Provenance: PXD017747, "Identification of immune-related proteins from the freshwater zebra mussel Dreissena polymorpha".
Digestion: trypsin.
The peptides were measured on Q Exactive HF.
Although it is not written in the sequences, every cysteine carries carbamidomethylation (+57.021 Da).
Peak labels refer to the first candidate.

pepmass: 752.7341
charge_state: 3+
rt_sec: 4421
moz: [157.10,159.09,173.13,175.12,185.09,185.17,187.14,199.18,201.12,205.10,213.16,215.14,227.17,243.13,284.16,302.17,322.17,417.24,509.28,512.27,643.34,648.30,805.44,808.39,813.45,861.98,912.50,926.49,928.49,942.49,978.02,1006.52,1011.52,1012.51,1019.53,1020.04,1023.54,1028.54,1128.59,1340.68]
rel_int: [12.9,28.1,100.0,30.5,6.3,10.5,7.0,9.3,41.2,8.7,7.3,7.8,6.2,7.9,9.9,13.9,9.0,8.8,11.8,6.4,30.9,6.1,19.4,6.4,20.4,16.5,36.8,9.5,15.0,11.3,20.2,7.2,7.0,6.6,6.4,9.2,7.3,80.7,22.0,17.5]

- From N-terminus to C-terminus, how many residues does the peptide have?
  The peptide has 20 residues.

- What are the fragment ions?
  - y1 +R, 175.12
- y3 +LE, 417.24
- y5 +PE, 643.34
- y5 2+, 322.17
- y7 +GL, 813.45
- y8 +E, 942.49
- y12, 1340.68
- y14 2+ +IR, 805.44
- y15 2+ +I, 861.98
- y16 2+ +T, 912.50
- y17 2+ +M, 978.02
- y18 2+ +T, 1028.54
- b2 +TV, 201.12
- b3 +T, 302.17
- b10, 1128.59
- y9-H2O, 1023.54
- y9-H2O 2+, 512.27
- y18-H2O 2+, 1019.53
- y18-NH3 2+, 1020.04
- b3-H2O, 284.16
- a2, 173.13
- int(TI-CO), 187.14
- int(II-CO), 199.18
- int(TI), 215.14
- int(II), 227.17
- int(EL), 243.13

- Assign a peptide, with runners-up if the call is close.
  TVTMTIIRPDSVEGLPELER
Assignment confidence: secure

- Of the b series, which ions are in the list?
  b2, b3 and b10.

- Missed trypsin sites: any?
  Zero.

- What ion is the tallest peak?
  m/z 173.13: a2, the first 2 residues (TV), charge 1+, minus CO.